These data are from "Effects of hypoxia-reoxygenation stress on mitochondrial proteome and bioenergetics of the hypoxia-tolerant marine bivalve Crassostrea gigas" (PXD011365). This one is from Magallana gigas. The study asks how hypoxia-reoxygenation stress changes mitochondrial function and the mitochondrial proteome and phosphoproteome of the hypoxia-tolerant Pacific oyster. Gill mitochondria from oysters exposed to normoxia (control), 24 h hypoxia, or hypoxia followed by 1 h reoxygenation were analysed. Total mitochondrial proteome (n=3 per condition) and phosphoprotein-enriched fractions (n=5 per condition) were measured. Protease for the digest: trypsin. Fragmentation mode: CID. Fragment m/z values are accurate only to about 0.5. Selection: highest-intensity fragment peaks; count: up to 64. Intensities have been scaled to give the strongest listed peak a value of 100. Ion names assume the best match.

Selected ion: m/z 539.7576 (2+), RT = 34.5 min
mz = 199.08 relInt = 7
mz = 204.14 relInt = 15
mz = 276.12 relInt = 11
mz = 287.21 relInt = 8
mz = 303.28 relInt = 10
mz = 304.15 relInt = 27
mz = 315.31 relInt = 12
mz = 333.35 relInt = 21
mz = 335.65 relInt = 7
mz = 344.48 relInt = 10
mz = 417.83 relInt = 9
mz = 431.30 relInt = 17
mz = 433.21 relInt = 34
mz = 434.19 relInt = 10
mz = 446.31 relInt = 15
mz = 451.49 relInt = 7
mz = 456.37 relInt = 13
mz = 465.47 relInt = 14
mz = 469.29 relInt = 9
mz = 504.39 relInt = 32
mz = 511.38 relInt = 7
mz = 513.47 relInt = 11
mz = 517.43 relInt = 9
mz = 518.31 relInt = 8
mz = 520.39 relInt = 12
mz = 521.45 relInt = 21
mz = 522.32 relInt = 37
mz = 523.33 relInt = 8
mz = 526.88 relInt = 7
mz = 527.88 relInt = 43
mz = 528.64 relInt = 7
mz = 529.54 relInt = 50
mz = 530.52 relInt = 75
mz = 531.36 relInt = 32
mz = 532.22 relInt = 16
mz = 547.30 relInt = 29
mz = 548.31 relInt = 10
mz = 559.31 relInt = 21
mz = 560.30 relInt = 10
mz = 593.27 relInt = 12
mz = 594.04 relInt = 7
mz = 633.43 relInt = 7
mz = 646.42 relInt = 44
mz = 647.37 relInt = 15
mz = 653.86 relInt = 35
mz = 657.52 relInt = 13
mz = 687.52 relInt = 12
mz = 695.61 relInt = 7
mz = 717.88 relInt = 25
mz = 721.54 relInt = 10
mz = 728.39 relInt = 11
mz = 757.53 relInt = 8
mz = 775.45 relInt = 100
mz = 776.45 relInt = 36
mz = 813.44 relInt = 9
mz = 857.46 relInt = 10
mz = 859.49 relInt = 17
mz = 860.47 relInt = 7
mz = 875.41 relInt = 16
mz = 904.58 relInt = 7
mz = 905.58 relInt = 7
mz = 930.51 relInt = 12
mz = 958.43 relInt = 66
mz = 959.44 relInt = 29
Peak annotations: 204.14 = y2, 276.12 = a2, 304.15 = b2, 333.35 = y3, 433.21 = b3, 434.19 = b3 iso1, 446.31 = y4, 530.52 = parent-H2O^2, 547.30 = y5, 548.31 = y5 iso1, 633.43 = b5, 646.42 = y6, 647.37 = y6 iso1, 728.39 = b6-H2O, 757.53 = y7-H2O, 775.45 = y7, 776.45 = y7 iso1, 857.46 = b7-H2O, 875.41 = b7, 904.58 = y8
Proposed sequence: C[Propionamide]EEVTIEGK, fairly high
Mods: propionamide on C1
Chemical formula: C44H75N11O18S
Calculated mass: 1077.5012 Da
Residues the ladder does not order: G8-K9